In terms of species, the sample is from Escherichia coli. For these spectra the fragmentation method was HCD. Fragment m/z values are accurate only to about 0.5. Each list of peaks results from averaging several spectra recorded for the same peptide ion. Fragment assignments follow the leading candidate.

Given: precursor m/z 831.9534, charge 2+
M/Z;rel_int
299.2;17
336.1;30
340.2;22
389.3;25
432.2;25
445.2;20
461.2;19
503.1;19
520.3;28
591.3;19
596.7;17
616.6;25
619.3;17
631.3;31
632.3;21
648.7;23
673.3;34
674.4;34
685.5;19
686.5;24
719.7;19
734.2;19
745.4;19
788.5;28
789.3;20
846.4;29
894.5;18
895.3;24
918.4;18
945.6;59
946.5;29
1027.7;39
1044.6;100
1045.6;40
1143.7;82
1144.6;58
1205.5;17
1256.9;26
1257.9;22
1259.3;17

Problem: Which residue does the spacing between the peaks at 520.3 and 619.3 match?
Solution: With a residue mass of 99.1, valine (V) matches the gap of 99.0.

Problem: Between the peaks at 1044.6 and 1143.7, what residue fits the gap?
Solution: The distance between the peaks is 99.1, which fits the residue mass of valine (V), 99.1.

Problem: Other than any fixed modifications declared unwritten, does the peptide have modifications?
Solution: No, nothing to report.

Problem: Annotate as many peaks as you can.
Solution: 631.3 (y6), 745.4 (y7), 846.4 (y8), 945.6 (y9), 1044.6 (y10), 1143.7 (y11), 1256.9 (y12), 336.1 (b3), 520.3 (b5), 619.3 (b6), 389.3 (b4-H2O), 591.3 (a6), 946.5 (y9 13C), 1045.6 (y10 13C), 1144.6 (y11 13C), 1257.9 (y12 13C)

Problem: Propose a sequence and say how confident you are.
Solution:
- MGFALVVVTNQSGIAR, 0.99

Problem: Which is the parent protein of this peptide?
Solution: D-glycero-beta-D-manno-heptose-1,7-bisphosphate 7-phosphatase (gmhB, P63228), residues 45 to 60.

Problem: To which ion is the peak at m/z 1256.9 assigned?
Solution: The signal at m/z 1256.9 is annotated y12: the last 12 residues (LVVVTNQSGIAR), charge 1+.

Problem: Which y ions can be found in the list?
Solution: y6, y7, y8, y9, y10, y11 and y12.